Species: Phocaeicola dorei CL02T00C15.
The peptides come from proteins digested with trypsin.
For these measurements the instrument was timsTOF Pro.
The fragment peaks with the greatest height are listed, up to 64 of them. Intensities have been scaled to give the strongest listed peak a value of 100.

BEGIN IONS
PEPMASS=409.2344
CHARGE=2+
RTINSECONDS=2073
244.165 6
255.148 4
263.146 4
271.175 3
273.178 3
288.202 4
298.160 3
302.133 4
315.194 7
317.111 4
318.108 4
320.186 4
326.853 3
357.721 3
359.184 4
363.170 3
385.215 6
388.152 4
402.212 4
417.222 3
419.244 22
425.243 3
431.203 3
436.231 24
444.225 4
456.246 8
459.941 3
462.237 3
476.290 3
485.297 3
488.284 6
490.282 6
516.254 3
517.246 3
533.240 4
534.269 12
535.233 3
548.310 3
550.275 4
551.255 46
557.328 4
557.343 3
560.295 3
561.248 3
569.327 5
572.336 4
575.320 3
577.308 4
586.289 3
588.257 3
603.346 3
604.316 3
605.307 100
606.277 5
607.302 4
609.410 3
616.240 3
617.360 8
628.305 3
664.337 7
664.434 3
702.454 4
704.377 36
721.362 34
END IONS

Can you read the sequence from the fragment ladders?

A precursor at m/z 409.2344 with charge 2+ means a neutral mass of 816.454 Da.

y ions read from the C-terminal end; the starting point is water plus a proton (19.018):
y2 288.202: +269.184 = a gap that fits L/I + R (order open)
y3 419.244: +131.042 = M
y4 534.269: +115.025 = D
y5 605.307: +71.038 = A
y6 704.377: +99.070 = V
End of the y ladder to MH+: 113.08 = L/I

Partial sequence: LVADM[269.184]. Each L may be isoleucine.

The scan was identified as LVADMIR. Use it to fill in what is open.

The gap of 269.184 is IR, calculated 269.185.
The peptide's calculated mass is 816.453 Da.

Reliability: firm, 99%
Fragment annotation: 271.175 (y2-NH3), 288.202 (y2), 402.212 (y3-NH3), 419.244 (y3), 517.246 (y4-NH3), 534.269 (y4), 605.307 (y5), 704.377 (y6)